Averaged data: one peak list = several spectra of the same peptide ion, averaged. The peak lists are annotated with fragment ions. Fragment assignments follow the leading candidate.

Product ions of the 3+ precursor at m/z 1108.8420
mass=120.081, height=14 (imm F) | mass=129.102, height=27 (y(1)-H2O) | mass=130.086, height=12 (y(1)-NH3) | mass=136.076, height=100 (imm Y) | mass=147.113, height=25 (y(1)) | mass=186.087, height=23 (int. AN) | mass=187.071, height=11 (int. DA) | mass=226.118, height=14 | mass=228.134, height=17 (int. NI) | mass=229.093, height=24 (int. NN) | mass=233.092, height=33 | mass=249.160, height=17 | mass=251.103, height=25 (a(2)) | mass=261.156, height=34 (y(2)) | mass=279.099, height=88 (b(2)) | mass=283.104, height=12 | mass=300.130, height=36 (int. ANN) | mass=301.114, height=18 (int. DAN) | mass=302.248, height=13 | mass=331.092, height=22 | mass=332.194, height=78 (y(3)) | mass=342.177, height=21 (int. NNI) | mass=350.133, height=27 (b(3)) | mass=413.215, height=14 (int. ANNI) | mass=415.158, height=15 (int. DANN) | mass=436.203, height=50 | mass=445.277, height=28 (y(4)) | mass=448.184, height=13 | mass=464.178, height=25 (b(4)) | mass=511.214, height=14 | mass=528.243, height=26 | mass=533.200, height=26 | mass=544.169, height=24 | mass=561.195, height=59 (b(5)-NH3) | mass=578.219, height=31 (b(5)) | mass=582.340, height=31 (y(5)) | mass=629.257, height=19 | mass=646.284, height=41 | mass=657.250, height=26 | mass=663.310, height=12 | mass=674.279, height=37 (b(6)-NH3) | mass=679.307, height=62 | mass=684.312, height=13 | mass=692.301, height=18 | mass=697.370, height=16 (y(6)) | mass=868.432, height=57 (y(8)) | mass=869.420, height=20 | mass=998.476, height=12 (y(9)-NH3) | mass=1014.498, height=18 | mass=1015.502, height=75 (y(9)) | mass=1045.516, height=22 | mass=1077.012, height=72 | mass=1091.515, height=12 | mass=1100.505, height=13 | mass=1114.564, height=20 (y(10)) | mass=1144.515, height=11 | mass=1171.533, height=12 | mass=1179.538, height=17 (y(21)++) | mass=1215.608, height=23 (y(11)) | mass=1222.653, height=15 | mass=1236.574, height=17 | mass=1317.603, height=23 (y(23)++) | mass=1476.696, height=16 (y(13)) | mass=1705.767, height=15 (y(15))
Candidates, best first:
1. YDANNIYLATTYSETQNM[+15.9949]TVFGNN[+0.9840]HIANK (good)
2. YDANNIYLATTYSETQNM[+15.9949]TVFGN[+0.9840]NHIANK (speculative)
These differ only in where the modification sits.
Calculated mass: 3323.5041 Da
Matched intensity: 62%
Bond coverage: 18 of 28
Residues the ladder does not order: Y1-D2, Y7-L8, A9-E14, T15-Q16, N17-M18, G22-N23

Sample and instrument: Derived from Escherichia coli. Precursors were fragmented using HCD.